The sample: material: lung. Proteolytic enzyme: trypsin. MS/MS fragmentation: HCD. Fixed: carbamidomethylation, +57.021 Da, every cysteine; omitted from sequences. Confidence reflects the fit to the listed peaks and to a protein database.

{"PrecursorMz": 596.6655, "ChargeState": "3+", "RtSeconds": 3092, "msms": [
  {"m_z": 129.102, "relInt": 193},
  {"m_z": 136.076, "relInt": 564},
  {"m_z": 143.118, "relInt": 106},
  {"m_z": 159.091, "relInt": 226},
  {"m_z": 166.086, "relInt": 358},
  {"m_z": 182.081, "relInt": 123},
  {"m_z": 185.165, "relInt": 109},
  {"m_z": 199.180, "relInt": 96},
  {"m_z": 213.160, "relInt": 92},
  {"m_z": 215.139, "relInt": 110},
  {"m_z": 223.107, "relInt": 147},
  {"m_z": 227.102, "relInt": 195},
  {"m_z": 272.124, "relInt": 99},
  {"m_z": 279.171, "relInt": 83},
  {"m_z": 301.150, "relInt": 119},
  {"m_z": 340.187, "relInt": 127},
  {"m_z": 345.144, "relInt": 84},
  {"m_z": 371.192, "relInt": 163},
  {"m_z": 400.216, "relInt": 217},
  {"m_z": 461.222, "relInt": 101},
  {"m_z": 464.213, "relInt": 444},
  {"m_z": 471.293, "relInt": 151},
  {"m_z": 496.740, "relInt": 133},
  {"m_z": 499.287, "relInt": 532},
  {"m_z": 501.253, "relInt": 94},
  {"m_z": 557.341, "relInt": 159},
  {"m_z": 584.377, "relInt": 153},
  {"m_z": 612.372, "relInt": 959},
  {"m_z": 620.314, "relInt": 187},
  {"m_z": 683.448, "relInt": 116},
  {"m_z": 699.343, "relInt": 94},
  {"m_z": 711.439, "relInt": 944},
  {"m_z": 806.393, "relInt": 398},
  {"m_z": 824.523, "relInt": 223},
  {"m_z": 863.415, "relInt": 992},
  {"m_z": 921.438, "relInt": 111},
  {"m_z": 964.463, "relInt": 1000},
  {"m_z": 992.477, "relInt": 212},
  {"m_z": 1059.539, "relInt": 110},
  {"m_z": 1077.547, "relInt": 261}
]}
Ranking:
- KGDVVIVLTGWRPGSGF - 99%
Modified residues: none; Elemental formula: C83H130N22O22; Mass error: +0.9 ppm; Cleavages seen: 12 of 16; Neutral mass: 1786.975 Da; Termini: one end was not made by the enzyme
Peak labels:
166.086,y1
223.107,y2
464.213,y5
620.314,y6
806.393,y7
863.415,y8
964.463,y9
1077.547,y10
301.150,b3
400.216,b4
499.287,b5
612.372,b6
711.439,b7
824.523,b8
1059.539,y10-H2O
471.293,a5
584.377,a6
683.448,a7
185.165,int. VI-CO
213.160,int. VI
215.139,int. LT
272.124,int. GDV
371.192,int. GDVV
501.253,int. TGWR
159.091,imm. W